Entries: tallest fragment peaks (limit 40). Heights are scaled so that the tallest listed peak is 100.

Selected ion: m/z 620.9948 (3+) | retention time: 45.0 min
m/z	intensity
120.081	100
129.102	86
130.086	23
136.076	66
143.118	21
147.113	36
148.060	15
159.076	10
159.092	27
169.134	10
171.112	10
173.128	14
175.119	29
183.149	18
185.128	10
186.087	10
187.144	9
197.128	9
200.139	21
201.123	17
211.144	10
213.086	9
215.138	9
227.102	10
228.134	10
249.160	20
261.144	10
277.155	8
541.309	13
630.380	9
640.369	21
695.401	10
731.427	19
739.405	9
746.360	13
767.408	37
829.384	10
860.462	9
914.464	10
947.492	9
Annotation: 147.113 y1, 630.380 y6, 731.427 y7, 860.462 y8, 947.492 y9, 541.309 b5, 767.408 b7, 914.464 b8, 130.086 y1-NH3, 129.102 a2, 739.405 a7, 183.149 LP-CO internal, 185.128 AL internal, 211.144 LP internal, 227.102 PE internal, 120.081 F immonium
Sequences that fit:
1) VGDRLPEFSETEAALVK, probability 0.90
Modifications: none
Elemental formula: C82H133N21O28
Calculated mass: 1859.9629 Da
Error: -0.2 ppm
Backbone bonds with an ion: 7 of 16
Precursor neutral mass: 1859.963 Da
Residues the ladder does not order: V1-L5, P6-E7, E12-V16

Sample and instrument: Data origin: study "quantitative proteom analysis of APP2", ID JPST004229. The sample was sourced from Arabidopsis thaliana. Digestion protease: trypsin. Spectra from Orbitrap Exploris 480, fragmentation method HCD.